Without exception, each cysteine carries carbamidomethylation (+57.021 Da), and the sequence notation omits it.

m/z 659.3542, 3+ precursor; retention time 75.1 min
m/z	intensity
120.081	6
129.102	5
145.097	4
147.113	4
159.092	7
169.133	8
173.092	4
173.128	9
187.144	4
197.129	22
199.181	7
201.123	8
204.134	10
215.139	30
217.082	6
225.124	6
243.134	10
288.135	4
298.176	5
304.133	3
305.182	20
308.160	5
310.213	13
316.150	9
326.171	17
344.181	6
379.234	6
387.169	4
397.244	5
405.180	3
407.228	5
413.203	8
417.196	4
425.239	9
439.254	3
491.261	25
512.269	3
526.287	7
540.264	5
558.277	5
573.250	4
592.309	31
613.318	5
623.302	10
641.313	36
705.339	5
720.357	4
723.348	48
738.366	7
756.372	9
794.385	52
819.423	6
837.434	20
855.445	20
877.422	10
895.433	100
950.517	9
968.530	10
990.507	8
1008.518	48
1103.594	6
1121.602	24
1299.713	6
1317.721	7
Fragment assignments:
* 147.113 = y1 +K
* 204.134 = y2 +G
* 305.182 = y3 +T
* 491.261 = y4 +W
* 592.309 = y5 +T
* 723.348 = y6 +M
* 794.385 = y7 +A
* 895.433 = y8 +T
* 1008.518 = y9 +I
* 1121.602 = y10 +I
* 1317.721 = y12 +PV
* 243.134 = b2 +EL
* 344.181 = b3 +T
* 558.277 = b5 +VD
* 756.372 = b7 +TP
* 855.445 = b8 +V
* 968.530 = b9 +I
* 129.102 = y1-18
* 705.339 = y6-18
* 877.422 = y8-18
* 990.507 = y9-18
* 1103.594 = y10-18
* 1299.713 = y12-18
* 225.124 = b2-18
* 326.171 = b3-18
* 425.239 = b4-18
* 540.264 = b5-18
* 641.313 = b6-18
* 738.366 = b7-18
* 837.434 = b8-18
* 950.517 = b9-18
* 215.139 = a2
* 145.097 = internal-TA-28
* 169.133 = internal-PV-28
* 173.092 = internal-TA
* 173.128 = internal-TV-28
* 197.129 = internal-PV
* 201.123 = internal-TV
* 217.082 = internal-DT
* 288.135 = internal-TW
* 298.176 = internal-TPV
* 304.133 = internal-TAM
* 310.213 = internal-PVI
* 316.150 = internal-TVD
* 405.180 = internal-TAMT
* 413.203 = internal-VDTP
* 417.196 = internal-TVDT
* 159.092 = imm(W)
Top hit: ELTVDTPVIITAMTWTGK (secure)
Modified residues: none | Molecular formula: C89H146N20O28S | Precursor mass error: +3.6 ppm | Share of listed intensity explained: 90% | Backbone bonds with an ion: 15 of 17 | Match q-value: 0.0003

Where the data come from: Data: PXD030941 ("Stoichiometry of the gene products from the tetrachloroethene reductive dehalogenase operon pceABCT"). The enzyme used for digestion was trypsin. Instrument of acquisition: Orbitrap Exploris 480.